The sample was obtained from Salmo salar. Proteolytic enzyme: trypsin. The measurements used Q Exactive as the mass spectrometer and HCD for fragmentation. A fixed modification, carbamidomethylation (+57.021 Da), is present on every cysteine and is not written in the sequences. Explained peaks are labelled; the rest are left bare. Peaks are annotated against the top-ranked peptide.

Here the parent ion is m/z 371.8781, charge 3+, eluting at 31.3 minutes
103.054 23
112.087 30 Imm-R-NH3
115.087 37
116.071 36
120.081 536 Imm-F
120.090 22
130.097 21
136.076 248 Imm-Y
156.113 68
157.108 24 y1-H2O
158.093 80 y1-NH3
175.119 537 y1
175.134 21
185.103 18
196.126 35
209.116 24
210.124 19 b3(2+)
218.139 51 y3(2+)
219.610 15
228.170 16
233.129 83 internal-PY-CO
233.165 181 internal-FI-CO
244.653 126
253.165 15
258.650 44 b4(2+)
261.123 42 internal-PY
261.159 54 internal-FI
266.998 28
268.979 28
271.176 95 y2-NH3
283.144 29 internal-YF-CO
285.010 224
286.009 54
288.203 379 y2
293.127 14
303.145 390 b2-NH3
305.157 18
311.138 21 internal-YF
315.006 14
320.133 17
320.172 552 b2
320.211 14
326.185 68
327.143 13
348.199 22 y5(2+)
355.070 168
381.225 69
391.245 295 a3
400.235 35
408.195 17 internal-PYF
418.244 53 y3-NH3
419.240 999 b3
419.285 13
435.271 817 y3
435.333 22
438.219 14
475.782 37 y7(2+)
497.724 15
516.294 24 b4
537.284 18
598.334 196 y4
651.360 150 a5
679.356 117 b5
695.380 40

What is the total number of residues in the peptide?
A total of 8 residues.

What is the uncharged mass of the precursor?
First m/z − 1.00728, then × 3: 1112.612 Da.

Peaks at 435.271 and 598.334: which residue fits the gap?
Gap: 163.063 | Match: tyrosine (Y) | Residue mass: 163.063

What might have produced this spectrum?
YRVPYFIR (prob. 99%)

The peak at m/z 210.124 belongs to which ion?
The ion at m/z 210.124 is b3(2+), corresponding to the first 3 residues (YRV), charge 2+.

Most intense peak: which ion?
Peak m/z 419.240 -> b3: the first 3 residues (YRV), charge 1+.

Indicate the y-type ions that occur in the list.
y1, y2, y3, y4, y5 and y7.